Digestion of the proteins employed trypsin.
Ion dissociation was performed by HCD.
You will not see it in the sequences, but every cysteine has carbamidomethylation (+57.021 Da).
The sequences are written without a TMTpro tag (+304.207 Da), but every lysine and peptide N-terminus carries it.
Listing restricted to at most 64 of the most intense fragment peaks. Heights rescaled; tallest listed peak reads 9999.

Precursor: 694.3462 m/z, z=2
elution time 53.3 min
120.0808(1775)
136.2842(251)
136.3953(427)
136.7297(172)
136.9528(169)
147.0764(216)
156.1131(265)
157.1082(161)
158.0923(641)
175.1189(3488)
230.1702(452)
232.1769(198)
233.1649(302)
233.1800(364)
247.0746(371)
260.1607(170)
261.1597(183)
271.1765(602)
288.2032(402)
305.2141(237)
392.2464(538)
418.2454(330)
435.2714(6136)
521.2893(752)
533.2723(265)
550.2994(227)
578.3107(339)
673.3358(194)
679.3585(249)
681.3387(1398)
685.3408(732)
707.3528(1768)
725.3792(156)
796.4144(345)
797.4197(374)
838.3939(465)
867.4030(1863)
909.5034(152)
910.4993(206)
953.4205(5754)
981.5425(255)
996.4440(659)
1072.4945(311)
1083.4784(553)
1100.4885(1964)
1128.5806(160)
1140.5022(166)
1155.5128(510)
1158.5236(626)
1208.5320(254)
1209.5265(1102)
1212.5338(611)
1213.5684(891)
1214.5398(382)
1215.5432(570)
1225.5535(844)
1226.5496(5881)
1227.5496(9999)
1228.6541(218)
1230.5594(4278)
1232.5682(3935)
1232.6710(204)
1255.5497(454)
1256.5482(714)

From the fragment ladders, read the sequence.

Neutral precursor mass: 1386.678 Da, from m/z 694.3462 at charge 2+.

y series, reading in from the C-terminus, initial value water plus a proton (19.018):
y1 175.1189: +156.1011 = R
y2 288.2032: +113.0843 = L/I
y3 435.2714: +147.0682 = F
y4 550.2994: +115.0280 = D
y5 681.3387: +131.0393 = M
y? 867.4030: +186.0643 = tentatively W, or A + D, or E + G, order unknown
y? 996.4440: +129.0410 = E
Interval from the last y ion to the full peptide (MH+): 391.24 = S with the terminal +304.21

b ions, from the N-terminus, starting at a proton (1.007):
b1 392.2464: +391.2391 = S with the terminal +304.21
b2 521.2893: +129.0429 = E
b3 578.3107: +57.0214 = G
b4 707.3528: +129.0421 = E
b5 838.3939: +131.0411 = M
b6 953.4205: +115.0266 = D
b7 1100.4885: +147.0680 = F
b8 1213.5684: +113.0799 = L/I
Remainder from the last b ion to MH+ minus water: 156.11 = R

Peptide: SEGEMDFLR | calculated mass: 1386.677 Da. The masses do not tell L from I, so that choice is not read from the ladders.

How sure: 99%
Ions assigned:
imm F 120.0808
y1-H2O 157.1082
y1-NH3 158.0923
y1 175.1189
internal-FL-CO 233.1649
internal-MD 247.0746
internal-FL 261.1597
y2-NH3 271.1765
y2 288.2032
intact tag 305.2141
b1 392.2464
y3-NH3 418.2454
y3 435.2714
b2 521.2893
y4-NH3 533.2723
y4 550.2994
b3 578.3107
a4 679.3585
y5 681.3387
prec-H2O++ 685.3408
b4 707.3528
b5 838.3939
y7 867.4030
b6 953.4205
y8 996.4440
a7 1072.4945
b7 1100.4885
b8 1213.5684